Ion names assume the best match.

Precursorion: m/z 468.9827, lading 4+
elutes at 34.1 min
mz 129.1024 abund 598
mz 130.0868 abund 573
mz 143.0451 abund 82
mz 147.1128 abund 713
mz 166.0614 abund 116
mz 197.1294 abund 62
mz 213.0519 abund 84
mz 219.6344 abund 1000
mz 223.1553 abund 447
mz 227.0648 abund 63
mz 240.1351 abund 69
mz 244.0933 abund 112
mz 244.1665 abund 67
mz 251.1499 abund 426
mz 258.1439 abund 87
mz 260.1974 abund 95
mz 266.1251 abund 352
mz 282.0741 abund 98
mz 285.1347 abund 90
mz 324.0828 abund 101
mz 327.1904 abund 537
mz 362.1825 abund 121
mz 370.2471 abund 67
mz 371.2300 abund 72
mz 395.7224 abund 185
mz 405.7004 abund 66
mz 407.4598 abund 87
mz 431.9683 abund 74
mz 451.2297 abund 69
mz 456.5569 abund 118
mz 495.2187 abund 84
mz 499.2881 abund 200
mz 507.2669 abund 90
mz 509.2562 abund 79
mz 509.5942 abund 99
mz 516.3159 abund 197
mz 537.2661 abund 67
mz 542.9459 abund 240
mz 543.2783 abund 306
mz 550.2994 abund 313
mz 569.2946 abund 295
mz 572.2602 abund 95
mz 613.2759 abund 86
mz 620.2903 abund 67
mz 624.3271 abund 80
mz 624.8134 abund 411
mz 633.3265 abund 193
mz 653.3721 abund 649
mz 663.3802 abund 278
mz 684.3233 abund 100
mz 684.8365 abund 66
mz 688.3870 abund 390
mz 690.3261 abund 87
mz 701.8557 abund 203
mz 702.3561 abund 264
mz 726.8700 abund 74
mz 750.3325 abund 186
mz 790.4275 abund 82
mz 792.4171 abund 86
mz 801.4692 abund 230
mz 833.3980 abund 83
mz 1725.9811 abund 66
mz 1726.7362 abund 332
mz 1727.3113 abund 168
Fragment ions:
147.1128 → y1
260.1974 → y2
516.3159 → y4
653.3721 → y5
327.1904 → y5++
790.4275 → y6
395.7224 → y6++
569.2946 → y9++
633.3265 → y10++
701.8557 → y11++
129.1024 → y1-H2O
130.0868 → y1-NH3
370.2471 → y3-H2O
371.2300 → y3-NH3
499.2881 → y4-NH3
624.3271 → y10-H2O++
624.8134 → y10-NH3++
213.0519 → b2-NH3
507.2669 → internal QIHQ
702.3561 → y11++ isotope
Rank 1: NDQIHQAEFHHQQIK
Estimated confidence: very strong
PTMs: none
Theoretical neutral mass: 1871.9027 Da
Intensity explained: 43%
Cleavages seen: 8 of 14
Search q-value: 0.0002
Neutral mass: 1871.902 Da
Residues whose order the peaks leave open: N1-I4, A7-F9

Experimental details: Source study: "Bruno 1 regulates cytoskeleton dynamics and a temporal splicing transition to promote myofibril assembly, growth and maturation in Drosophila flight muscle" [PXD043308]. The sample material stems from Drosophila melanogaster. Cleavage enzyme: trypsin. The spectra come from Q Exactive HF, and fragmentation was by HCD.